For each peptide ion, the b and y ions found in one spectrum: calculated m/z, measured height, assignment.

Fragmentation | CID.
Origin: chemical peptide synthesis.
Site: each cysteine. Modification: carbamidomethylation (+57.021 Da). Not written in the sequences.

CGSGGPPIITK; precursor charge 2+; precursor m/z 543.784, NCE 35
* mz=218.059 int=343 <b2+>
* mz=248.160 int=415 <y2+>
* mz=286.194 int=63 <y5++>
* mz=305.091 int=478 <b3+>
* mz=334.721 int=148 <y6++>
* mz=361.245 int=431 <y3+>
* mz=362.113 int=190 <b4+>
* mz=363.231 int=38 <y7++>
* mz=419.134 int=231 <b5+>
* mz=435.258 int=39 <y9++>
* mz=463.769 int=24 <y10++>
* mz=474.329 int=63 <y4+>
* mz=516.187 int=139 <b6+>
* mz=571.381 int=91 <y5+>
* mz=613.240 int=24 <b7+>
* mz=668.434 int=917 <y6+>
* mz=725.456 int=517 <y7+>
* mz=726.324 int=442 <b8+>
* mz=782.477 int=999 <y8+>
* mz=839.408 int=492 <b9+>
* mz=869.509 int=637 <y9+>
* mz=926.531 int=74 <y10+>
* mz=940.456 int=208 <b10+>

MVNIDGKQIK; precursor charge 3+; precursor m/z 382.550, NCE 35
* mz=147.113 int=5 <y1+>
* mz=231.116 int=80 <b2+>
* mz=258.679 int=3 <y4++>
* mz=260.197 int=2 <y2+>
* mz=287.190 int=483 <y5++>
* mz=344.703 int=9 <y6++>
* mz=345.159 int=17 <b3+>
* mz=388.255 int=9 <y3+>
* mz=401.245 int=31 <y7++>
* mz=458.243 int=999 <b4+>
* mz=458.267 int=999 <y8++>
* mz=500.268 int=4 <b9++>
* mz=507.801 int=986 <y9++>
* mz=573.270 int=95 <b5+>
* mz=573.372 int=95 <y5+>
* mz=688.399 int=20 <y6+>
* mz=758.387 int=2 <b7+>
* mz=801.483 int=4 <y7+>
* mz=886.445 int=2 <b8+>

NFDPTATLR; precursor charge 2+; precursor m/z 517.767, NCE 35
* mz=175.119 int=29 <y1+>
* mz=262.119 int=517 <b2+>
* mz=288.203 int=19 <y2+>
* mz=329.698 int=60 <y6++>
* mz=377.146 int=247 <b3+>
* mz=387.211 int=34 <y7++>
* mz=389.251 int=29 <y3+>
* mz=460.288 int=51 <y4+>
* mz=460.745 int=51 <y8++>
* mz=474.198 int=7 <b4+>
* mz=561.336 int=13 <y5+>
* mz=575.246 int=6 <b5+>
* mz=646.283 int=17 <b6+>
* mz=658.388 int=773 <y6+>
* mz=747.331 int=11 <b7+>
* mz=773.415 int=999 <y7+>
* mz=860.415 int=11 <b8+>
* mz=920.484 int=7 <y8+>

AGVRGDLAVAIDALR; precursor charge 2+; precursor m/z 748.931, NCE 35
* mz=228.134 int=4 <b3+>
* mz=288.203 int=11 <y2+>
* mz=359.240 int=525 <y3+>
* mz=370.706 int=7 <b8++>
* mz=379.232 int=3 <y7++>
* mz=384.235 int=68 <b4+>
* mz=420.240 int=31 <b9++>
* mz=441.257 int=17 <b5+>
* mz=455.759 int=57 <b10++>
* mz=471.293 int=3 <y9++>
* mz=474.267 int=52 <y4+>
* mz=512.301 int=17 <b11++>
* mz=556.284 int=461 <b6+>
* mz=557.317 int=73 <y11++>
* mz=569.814 int=48 <b12++>
* mz=587.351 int=49 <y5+>
* mz=605.333 int=8 <b13++>
* mz=635.367 int=35 <y12++>
* mz=658.388 int=171 <y6+>
* mz=661.875 int=4 <b14++>
* mz=669.368 int=41 <b7+>
* mz=684.902 int=21 <y13++>
* mz=713.412 int=34 <y14++>
* mz=740.405 int=201 <b8+>
* mz=757.457 int=104 <y7+>
* mz=828.494 int=154 <y8+>
* mz=839.473 int=172 <b9+>
* mz=910.510 int=152 <b10+>
* mz=941.578 int=585 <y9+>
* mz=1023.595 int=106 <b11+>
* mz=1056.605 int=56 <y10+>
* mz=1113.626 int=262 <y11+>
* mz=1138.621 int=999 <b12+>
* mz=1209.659 int=90 <b13+>
* mz=1322.743 int=160 <b14+>
* mz=1368.796 int=1 <y13+>

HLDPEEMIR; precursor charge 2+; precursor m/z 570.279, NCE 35
* mz=175.119 int=9 <y1+>
* mz=232.119 int=1 <b4++>
* mz=251.150 int=367 <b2+>
* mz=288.203 int=3 <y2+>
* mz=296.640 int=1 <b5++>
* mz=339.168 int=1 <y5++>
* mz=366.177 int=304 <b3+>
* mz=387.694 int=27 <y6++>
* mz=419.243 int=44 <y3+>
* mz=445.208 int=4 <y7++>
* mz=463.230 int=2 <b4+>
* mz=483.223 int=1 <b8++>
* mz=501.750 int=2 <y8++>
* mz=548.286 int=60 <y4+>
* mz=592.273 int=21 <b5+>
* mz=677.329 int=9 <y5+>
* mz=721.315 int=40 <b6+>
* mz=774.381 int=999 <y6+>
* mz=852.356 int=16 <b7+>
* mz=889.408 int=878 <y7+>
* mz=965.440 int=29 <b8+>
* mz=1002.492 int=208 <y8+>

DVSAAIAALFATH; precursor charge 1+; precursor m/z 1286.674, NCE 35
* mz=373.172 int=5 <b4+>
* mz=444.209 int=60 <b5+>
* mz=475.230 int=210 <y4+>
* mz=557.293 int=147 <b6+>
* mz=588.314 int=305 <y5+>
* mz=628.330 int=271 <b7+>
* mz=659.351 int=320 <y6+>
* mz=699.367 int=877 <b8+>
* mz=730.388 int=400 <y7+>
* mz=812.451 int=999 <b9+>
* mz=843.472 int=204 <y8+>
* mz=914.509 int=205 <y9+>
* mz=959.520 int=805 <b10+>
* mz=985.547 int=110 <y10+>
* mz=1030.557 int=449 <b11+>
* mz=1072.579 int=141 <y11+>
* mz=1131.604 int=403 <b12+>
* mz=1171.647 int=309 <y12+>

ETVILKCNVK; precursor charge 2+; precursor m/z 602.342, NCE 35
* mz=231.098 int=56 <b2+>
* mz=246.181 int=52 <y2+>
* mz=324.679 int=22 <y5++>
* mz=330.166 int=228 <b3+>
* mz=360.224 int=41 <y3+>
* mz=381.221 int=50 <y6++>
* mz=437.763 int=252 <y7++>
* mz=443.250 int=213 <b4+>
* mz=479.755 int=10 <b8++>
* mz=487.297 int=587 <y8++>
* mz=520.255 int=549 <y4+>
* mz=529.289 int=31 <b9++>
* mz=537.821 int=530 <y9++>
* mz=556.334 int=84 <b5+>
* mz=648.350 int=625 <y5+>
* mz=684.429 int=25 <b6+>
* mz=761.434 int=999 <y6+>
* mz=844.460 int=59 <b7+>
* mz=874.518 int=607 <y7+>
* mz=958.503 int=73 <b8+>
* mz=973.586 int=111 <y8+>
* mz=1057.571 int=190 <b9+>
* mz=1074.634 int=9 <y9+>

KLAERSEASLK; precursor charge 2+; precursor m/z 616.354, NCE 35
* mz=242.186 int=62 <b2+>
* mz=260.197 int=117 <y2+>
* mz=313.223 int=21 <b3+>
* mz=343.203 int=4 <b6++>
* mz=347.229 int=68 <y3+>
* mz=395.725 int=10 <y7++>
* mz=418.266 int=312 <y4+>
* mz=442.266 int=70 <b4+>
* mz=443.243 int=46 <b8++>
* mz=460.246 int=9 <y8++>
* mz=486.759 int=191 <b9++>
* mz=495.764 int=197 <y9++>
* mz=543.301 int=632 <b10++>
* mz=547.309 int=71 <y5+>
* mz=552.306 int=999 <y10++>
* mz=598.367 int=373 <b5+>
* mz=634.341 int=85 <y6+>
* mz=685.399 int=32 <b6+>
* mz=790.442 int=200 <y7+>
* mz=814.442 int=350 <b7+>
* mz=885.479 int=153 <b8+>
* mz=919.484 int=60 <y8+>
* mz=972.511 int=202 <b9+>
* mz=990.521 int=265 <y9+>
* mz=1085.595 int=579 <b10+>
* mz=1103.605 int=312 <y10+>

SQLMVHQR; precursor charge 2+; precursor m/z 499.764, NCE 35
* mz=175.119 int=204 <y1+>
* mz=216.098 int=761 <b2+>
* mz=270.156 int=46 <y4++>
* mz=303.178 int=317 <y2+>
* mz=329.182 int=520 <b3+>
* mz=335.676 int=104 <y5++>
* mz=392.218 int=645 <y6++>
* mz=440.236 int=828 <y3+>
* mz=456.248 int=102 <y7++>
* mz=460.222 int=266 <b4+>
* mz=539.305 int=812 <y4+>
* mz=559.291 int=191 <b5+>
* mz=670.345 int=999 <y5+>
* mz=696.350 int=225 <b6+>
* mz=783.429 int=876 <y6+>
* mz=824.408 int=298 <b7+>
* mz=911.488 int=5 <y7+>

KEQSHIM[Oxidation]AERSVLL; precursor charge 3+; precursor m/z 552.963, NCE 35
* mz=237.121 int=2 <b4++>
* mz=245.186 int=119 <y2+>
* mz=258.145 int=10 <b2+>
* mz=294.197 int=2 <y5++>
* mz=305.651 int=54 <b5++>
* mz=344.254 int=10 <y3+>
* mz=362.193 int=66 <b6++>
* mz=386.203 int=19 <b3+>
* mz=394.237 int=4 <y7++>
* mz=431.286 int=19 <y4+>
* mz=435.711 int=113 <b7++>
* mz=467.755 int=28 <y8++>
* mz=473.235 int=47 <b4+>
* mz=524.297 int=206 <y9++>
* mz=535.750 int=45 <b9++>
* mz=587.388 int=54 <y5+>
* mz=592.826 int=72 <y10++>
* mz=610.294 int=330 <b5+>
* mz=613.801 int=35 <b10++>
* mz=636.342 int=66 <y11++>
* mz=657.317 int=45 <b11++>
* mz=700.372 int=118 <y12++>
* mz=706.851 int=620 <b12++>
* mz=716.430 int=71 <y6+>
* mz=723.378 int=92 <b6+>
* mz=763.393 int=999 <b13++>
* mz=764.893 int=789 <y13++>
* mz=787.467 int=206 <y7+>
* mz=870.414 int=91 <b7+>
* mz=934.503 int=203 <y8+>
* mz=941.451 int=4 <b8+>
* mz=1047.587 int=24 <y9+>
* mz=1070.494 int=1 <b9+>
* mz=1271.678 int=4 <y11+>

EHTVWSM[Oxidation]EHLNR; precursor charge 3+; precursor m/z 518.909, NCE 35
* mz=175.119 int=8 <y1+>
* mz=234.116 int=1 <b4++>
* mz=267.109 int=148 <b2+>
* mz=270.156 int=22 <y4++>
* mz=289.162 int=26 <y2+>
* mz=327.156 int=2 <b5++>
* mz=334.677 int=6 <y5++>
* mz=368.156 int=23 <b3+>
* mz=370.672 int=2 <b6++>
* mz=402.246 int=44 <y3+>
* mz=408.195 int=21 <y6++>
* mz=444.189 int=1 <b7++>
* mz=451.711 int=278 <y7++>
* mz=467.225 int=13 <b4+>
* mz=539.305 int=24 <y4+>
* mz=544.751 int=929 <y8++>
* mz=577.240 int=7 <b9++>
* mz=594.285 int=337 <y9++>
* mz=633.782 int=2 <b10++>
* mz=644.809 int=999 <y10++>
* mz=653.304 int=6 <b5+>
* mz=668.347 int=20 <y5+>
* mz=690.804 int=10 <b11++>
* mz=740.336 int=3 <b6+>
* mz=815.383 int=8 <y6+>
* mz=887.372 int=2 <b7+>
* mz=902.415 int=14 <y7+>
* mz=1016.414 int=2 <b8+>
* mz=1088.494 int=13 <y8+>

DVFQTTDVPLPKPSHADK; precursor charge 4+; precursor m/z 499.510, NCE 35
* mz=147.113 int=5 <y1+>
* mz=157.417 int=3 <y4+++>
* mz=167.092 int=2 <y3++>
* mz=186.427 int=4 <y5+++>
* mz=215.103 int=164 <b2+>
* mz=218.778 int=1 <y6+++>
* mz=262.140 int=9 <y2+>
* mz=279.138 int=1 <y5++>
* mz=327.664 int=7 <y6++>
* mz=331.522 int=2 <y9+++>
* mz=333.177 int=8 <y3+>
* mz=362.171 int=61 <b3+>
* mz=363.873 int=206 <y10+++>
* mz=391.711 int=4 <y7++>
* mz=396.896 int=84 <y11+++>
* mz=435.238 int=36 <y12+++>
* mz=440.238 int=64 <y8++>
* mz=468.921 int=132 <y13+++>
* mz=470.236 int=25 <y4+>
* mz=545.290 int=422 <y15+++>
* mz=545.306 int=422 <y10++>
* mz=554.954 int=32 <b15+++>
* mz=557.268 int=12 <y5+>
* mz=578.633 int=12 <b16+++>
* mz=591.277 int=84 <b5+>
* mz=594.312 int=999 <y16+++>
* mz=594.840 int=321 <y11++>
* mz=627.335 int=45 <y17+++>
* mz=652.354 int=168 <y12++>
* mz=654.321 int=10 <y6+>
* mz=671.356 int=6 <b12++>
* mz=692.325 int=35 <b6+>
* mz=702.878 int=44 <y13++>
* mz=719.882 int=1 <b13++>
* mz=753.402 int=138 <y14++>
* mz=763.398 int=3 <b14++>
* mz=807.352 int=66 <b7+>
* mz=817.431 int=6 <y15++>
* mz=867.446 int=1 <b16++>
* mz=879.468 int=5 <y8+>
* mz=890.965 int=1 <y16++>
* mz=906.420 int=19 <b8+>
* mz=1089.605 int=1 <y10+>

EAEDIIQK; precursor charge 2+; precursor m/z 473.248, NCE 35
* mz=147.113 int=256 <y1+>
* mz=201.087 int=23 <b2+>
* mz=275.171 int=417 <y2+>
* mz=308.687 int=1 <y5++>
* mz=330.130 int=12 <b3+>
* mz=373.208 int=148 <y6++>
* mz=388.255 int=999 <y3+>
* mz=445.157 int=17 <b4+>
* mz=501.340 int=345 <y4+>
* mz=558.241 int=12 <b5+>
* mz=616.366 int=404 <y5+>
* mz=671.325 int=17 <b6+>
* mz=745.409 int=123 <y6+>
* mz=799.383 int=35 <b7+>
* mz=816.446 int=6 <y7+>

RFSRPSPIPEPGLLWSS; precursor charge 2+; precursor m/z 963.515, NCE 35
* mz=304.177 int=9 <b2+>
* mz=379.161 int=36 <y3+>
* mz=391.209 int=28 <b3+>
* mz=471.269 int=14 <b8++>
* mz=492.245 int=34 <y4+>
* mz=547.310 int=116 <b4+>
* mz=584.317 int=420 <b10++>
* mz=605.329 int=26 <y5+>
* mz=632.844 int=29 <b11++>
* mz=644.363 int=42 <b5+>
* mz=661.354 int=123 <b12++>
* mz=662.351 int=40 <y6+>
* mz=717.896 int=193 <b13++>
* mz=731.395 int=32 <b6+>
* mz=759.404 int=994 <y7+>
* mz=768.414 int=41 <y14++>
* mz=774.438 int=257 <b14++>
* mz=828.448 int=85 <b7+>
* mz=867.478 int=317 <b15++>
* mz=885.465 int=29 <y16++>
* mz=888.446 int=222 <y8+>
* mz=910.994 int=690 <b16++>
* mz=941.532 int=222 <b8+>
* mz=985.499 int=203 <y9+>
* mz=1038.584 int=116 <b9+>
* mz=1098.583 int=11 <y10+>
* mz=1167.627 int=999 <b10+>
* mz=1195.636 int=54 <y11+>
* mz=1264.680 int=10 <b11+>
* mz=1282.668 int=15 <y12+>
* mz=1321.701 int=135 <b12+>
* mz=1379.721 int=160 <y13+>
* mz=1434.785 int=11 <b13+>
* mz=1535.822 int=39 <y14+>
* mz=1547.869 int=6 <b14+>
* mz=1622.854 int=78 <y15+>
* mz=1769.922 int=53 <y16+>
* mz=1820.981 int=2 <b16+>